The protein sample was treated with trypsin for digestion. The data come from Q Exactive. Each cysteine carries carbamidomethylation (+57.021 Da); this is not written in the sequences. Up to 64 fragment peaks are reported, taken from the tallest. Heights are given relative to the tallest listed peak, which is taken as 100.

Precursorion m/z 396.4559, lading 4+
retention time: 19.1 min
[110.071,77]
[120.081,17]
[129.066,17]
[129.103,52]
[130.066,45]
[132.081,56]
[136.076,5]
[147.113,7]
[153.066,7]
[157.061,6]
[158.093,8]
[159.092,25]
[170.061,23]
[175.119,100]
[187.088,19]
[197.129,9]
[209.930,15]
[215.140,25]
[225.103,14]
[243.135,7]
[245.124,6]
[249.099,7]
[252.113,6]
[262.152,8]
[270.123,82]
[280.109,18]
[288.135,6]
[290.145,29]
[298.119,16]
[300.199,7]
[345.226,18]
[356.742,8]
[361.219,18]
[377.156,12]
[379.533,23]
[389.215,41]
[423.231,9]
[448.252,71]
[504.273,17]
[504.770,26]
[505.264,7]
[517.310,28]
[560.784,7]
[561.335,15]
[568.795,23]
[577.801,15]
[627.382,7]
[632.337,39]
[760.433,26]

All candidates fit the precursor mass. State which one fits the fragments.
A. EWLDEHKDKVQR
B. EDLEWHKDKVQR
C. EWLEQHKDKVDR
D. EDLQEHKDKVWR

C: EWLEQHKDKVDR. Matching the b and y ions to the spectrum gives 3 for A, 1 for B, 8 for C and 1 for D.

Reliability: 0.99
Labelled peaks: 110.071 = immonium H, 158.093 = y1-NH3, 159.092 = immonium W, 175.119 = y1, 215.140 = LE-CO internal, 243.135 = LE internal, 288.135 = a2, 290.145 = y2, 298.119 = b2-H2O, 389.215 = y3, 423.231 = y10 3+, 504.273 = y8-H2O 2+, 504.770 = y8-NH3 2+, 517.310 = y4, 568.795 = y9-H2O 2+, 577.801 = y9 2+, 632.337 = y5, 760.433 = y6